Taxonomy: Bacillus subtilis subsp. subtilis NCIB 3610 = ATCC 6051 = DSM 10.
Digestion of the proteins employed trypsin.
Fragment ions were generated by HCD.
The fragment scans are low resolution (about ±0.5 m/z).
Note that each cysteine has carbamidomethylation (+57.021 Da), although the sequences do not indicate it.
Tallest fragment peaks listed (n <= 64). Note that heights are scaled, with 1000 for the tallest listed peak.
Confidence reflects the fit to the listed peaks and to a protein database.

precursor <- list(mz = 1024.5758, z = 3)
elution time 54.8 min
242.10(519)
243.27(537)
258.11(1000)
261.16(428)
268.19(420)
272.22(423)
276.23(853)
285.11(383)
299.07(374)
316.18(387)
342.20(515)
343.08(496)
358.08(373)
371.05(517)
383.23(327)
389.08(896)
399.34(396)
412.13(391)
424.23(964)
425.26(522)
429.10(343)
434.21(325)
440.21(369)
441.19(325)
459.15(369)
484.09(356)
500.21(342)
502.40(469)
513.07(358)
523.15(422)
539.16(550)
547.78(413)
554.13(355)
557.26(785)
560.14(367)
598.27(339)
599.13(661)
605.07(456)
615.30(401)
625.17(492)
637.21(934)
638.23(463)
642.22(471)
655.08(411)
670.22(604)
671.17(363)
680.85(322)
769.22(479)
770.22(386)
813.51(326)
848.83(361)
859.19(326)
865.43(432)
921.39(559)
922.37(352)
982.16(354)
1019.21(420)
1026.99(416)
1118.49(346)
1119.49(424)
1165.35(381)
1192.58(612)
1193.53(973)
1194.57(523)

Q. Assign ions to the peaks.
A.
y2 276.23
b9(2+) 484.09
y4 502.40
y5 615.30
b12(2+) 655.08
b17(2+) 921.39
y9 1118.49

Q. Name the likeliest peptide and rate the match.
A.
1) KRPSLIAVTQLTSTSEQIMKDELLIEK	confident, 99%

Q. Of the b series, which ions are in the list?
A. b9, b12 and b17.

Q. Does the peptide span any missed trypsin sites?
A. 2, C-terminal to K1 and K20.